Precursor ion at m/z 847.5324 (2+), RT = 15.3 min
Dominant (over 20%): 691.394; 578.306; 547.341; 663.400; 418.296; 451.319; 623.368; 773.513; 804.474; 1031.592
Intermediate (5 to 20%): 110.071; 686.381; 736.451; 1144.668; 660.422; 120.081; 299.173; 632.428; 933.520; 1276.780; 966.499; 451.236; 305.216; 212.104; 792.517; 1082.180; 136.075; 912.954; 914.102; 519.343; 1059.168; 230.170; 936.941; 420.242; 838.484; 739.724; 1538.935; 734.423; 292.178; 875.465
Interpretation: (+304.21)-LEILEELVK(+304.21) - 99%
Chemical formula: C66[13C]14H138N12[15N]4O22
Calculated mass: 1693.0523 Da
Mass error: -1.2 ppm
Intensity explained: 33%
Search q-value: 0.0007
From protein: Tenascin-X (TNXB, P22105)
Position in protein: 107-115
Taxon: Homo sapiens
Measured neutral mass: 1693.050 Da
Residues whose order the peaks leave open: none
Peak labels: y1 +K(+304.21) 451.32, y4 +ELV 792.52, y8 1276.78, b1 +(+304.21)-L 418.30, b2 +E 547.34, b3 +I 660.42, b4 +L 773.51, b6 +EE 1031.59, b7 +L 1144.67, a2 519.34, a3 632.43, intact tag 305.22

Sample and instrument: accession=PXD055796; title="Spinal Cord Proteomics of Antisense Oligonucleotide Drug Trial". The origin of the sample is Homo sapiens. Recorded for this sample: run type: fraction series; material: spinal cord tissue; extract: high-pH reversed-phase peptide fraction; fraction: 06. Protease: trypsin. Setup: Orbitrap Astral, HCD.